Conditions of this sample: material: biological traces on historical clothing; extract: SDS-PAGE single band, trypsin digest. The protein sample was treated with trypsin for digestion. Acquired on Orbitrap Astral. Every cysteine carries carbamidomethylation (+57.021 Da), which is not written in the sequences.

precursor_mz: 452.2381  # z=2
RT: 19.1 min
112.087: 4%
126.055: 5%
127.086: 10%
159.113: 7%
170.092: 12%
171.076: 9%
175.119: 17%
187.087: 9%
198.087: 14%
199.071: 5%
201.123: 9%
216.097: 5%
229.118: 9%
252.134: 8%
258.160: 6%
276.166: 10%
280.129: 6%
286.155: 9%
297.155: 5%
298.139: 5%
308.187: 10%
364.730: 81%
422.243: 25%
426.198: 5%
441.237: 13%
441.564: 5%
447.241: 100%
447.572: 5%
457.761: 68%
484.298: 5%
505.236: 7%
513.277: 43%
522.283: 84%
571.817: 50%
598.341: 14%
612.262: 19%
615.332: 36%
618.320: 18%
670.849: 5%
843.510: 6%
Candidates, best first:
1. VWLGGDTR, 0.95
Chemical formula: C40H62N12O12; Theoretical neutral mass: 902.4610 Da; Precursor error: +0.7 ppm; Intensity explained: 16%; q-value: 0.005; Precursor neutral mass: 902.462 Da; Residues whose order the peaks leave open: V1-W2
Peak identities: {"175.119": "y1+", "276.166": "y2+", "505.236": "y5+", "618.320": "y6+", "286.155": "b2+", "513.277": "b5+", "216.097": "y4-NH3++", "258.160": "a2+", "112.087": "immonium R-NH3"}